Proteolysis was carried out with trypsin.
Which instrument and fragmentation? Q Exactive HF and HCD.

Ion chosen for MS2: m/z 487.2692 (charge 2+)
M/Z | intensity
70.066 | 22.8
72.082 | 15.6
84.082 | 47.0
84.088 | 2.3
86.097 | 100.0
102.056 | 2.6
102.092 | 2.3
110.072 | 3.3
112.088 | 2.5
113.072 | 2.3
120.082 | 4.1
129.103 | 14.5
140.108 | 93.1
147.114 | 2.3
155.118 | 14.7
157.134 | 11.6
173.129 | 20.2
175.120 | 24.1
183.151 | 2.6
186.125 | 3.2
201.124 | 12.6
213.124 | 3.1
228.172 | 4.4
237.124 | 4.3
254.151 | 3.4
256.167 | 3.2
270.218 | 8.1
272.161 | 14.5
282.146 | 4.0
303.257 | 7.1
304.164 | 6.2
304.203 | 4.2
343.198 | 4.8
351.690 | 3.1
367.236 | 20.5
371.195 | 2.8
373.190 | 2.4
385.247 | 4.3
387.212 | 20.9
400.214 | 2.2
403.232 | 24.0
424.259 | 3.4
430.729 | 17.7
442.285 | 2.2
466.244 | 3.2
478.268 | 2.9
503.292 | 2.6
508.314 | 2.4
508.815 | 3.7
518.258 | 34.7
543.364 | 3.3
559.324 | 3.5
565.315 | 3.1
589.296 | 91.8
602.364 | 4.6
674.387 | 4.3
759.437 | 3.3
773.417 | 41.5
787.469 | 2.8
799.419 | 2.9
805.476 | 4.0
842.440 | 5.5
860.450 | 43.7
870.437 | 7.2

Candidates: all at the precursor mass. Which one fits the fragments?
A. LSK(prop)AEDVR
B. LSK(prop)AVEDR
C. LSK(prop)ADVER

The peptide is LSK(prop)ADVER (C). Counting the matched b and y ions gives 11 for A, 11 for B and 13 for C.

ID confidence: fairly confident, 90%
Matched peaks: 175.120: y1+ | 304.164: y2+ | 403.232: y3+ | 518.258: y4+ | 589.296: y5+ | 773.417: y6+ | 387.212: y6++ | 860.450: y7+ | 430.729: y7++ | 201.124: b2+ | 385.247: b3+ | 799.419: b7+ | 400.214: b7++ | 842.440: y7-H2O+ | 367.236: b3-H2O+ | 173.129: a2+ | 478.268: prec-H2O++ | 228.172: int(K(prop)A-CO) | 254.151: int(SK(prop)-H2O) | 256.167: int(K(prop)A) | 272.161: int(SK(prop)) | 343.198: int(SK(prop)A) | 371.195: int(K(prop)AD) | 72.082: Imm-V | 86.097: Imm-L/I | 102.056: Imm-E | 112.088: Imm-R-NH3